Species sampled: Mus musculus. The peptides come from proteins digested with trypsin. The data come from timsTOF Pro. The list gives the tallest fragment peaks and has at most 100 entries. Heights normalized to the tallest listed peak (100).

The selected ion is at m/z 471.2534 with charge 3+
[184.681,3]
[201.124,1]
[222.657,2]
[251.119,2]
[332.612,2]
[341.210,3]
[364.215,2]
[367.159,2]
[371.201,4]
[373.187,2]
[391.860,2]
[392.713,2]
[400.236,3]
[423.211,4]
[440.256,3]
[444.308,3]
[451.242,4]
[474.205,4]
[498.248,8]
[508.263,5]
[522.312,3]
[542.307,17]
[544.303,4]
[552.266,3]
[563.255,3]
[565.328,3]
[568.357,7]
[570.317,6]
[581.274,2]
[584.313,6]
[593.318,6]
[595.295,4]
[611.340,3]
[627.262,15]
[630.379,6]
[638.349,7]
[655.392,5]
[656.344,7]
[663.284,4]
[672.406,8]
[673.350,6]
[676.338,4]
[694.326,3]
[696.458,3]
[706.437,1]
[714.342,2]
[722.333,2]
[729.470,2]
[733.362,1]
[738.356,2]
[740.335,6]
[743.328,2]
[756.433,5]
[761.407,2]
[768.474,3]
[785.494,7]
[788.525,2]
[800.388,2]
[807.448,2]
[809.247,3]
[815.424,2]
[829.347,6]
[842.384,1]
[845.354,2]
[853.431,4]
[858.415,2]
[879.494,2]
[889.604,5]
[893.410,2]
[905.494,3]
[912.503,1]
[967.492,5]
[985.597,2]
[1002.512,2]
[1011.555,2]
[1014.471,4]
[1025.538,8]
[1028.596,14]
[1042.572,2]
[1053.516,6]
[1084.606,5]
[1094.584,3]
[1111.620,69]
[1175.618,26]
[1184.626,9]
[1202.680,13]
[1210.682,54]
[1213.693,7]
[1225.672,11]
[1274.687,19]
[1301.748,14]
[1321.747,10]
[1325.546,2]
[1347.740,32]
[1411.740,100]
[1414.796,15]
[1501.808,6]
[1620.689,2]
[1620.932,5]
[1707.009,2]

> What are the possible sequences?
HVM(ox)NELIDLRR
Estimated probability: 0.99

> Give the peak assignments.
222.657 y3++, 444.308 y3, 542.307 y4-NH3, 563.255 b5-CH4SO, 627.262 b5, 655.392 y5-NH3, 672.406 y5, 676.338 b6-CH4SO, 722.333 b6-H2O, 740.335 b6, 768.474 y6-NH3, 785.494 y6, 853.431 b7, 1011.555 y8-NH3, 1028.596 y8, 1111.620 y9-CH4SO, 1175.618 y9, 1274.687 y10

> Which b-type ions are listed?
b5, b6 and b7.

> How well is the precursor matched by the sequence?
Calculated m/z: 471.2540; error: -1.3 ppm.

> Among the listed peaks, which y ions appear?
y3, y5, y6, y8, y9 and y10.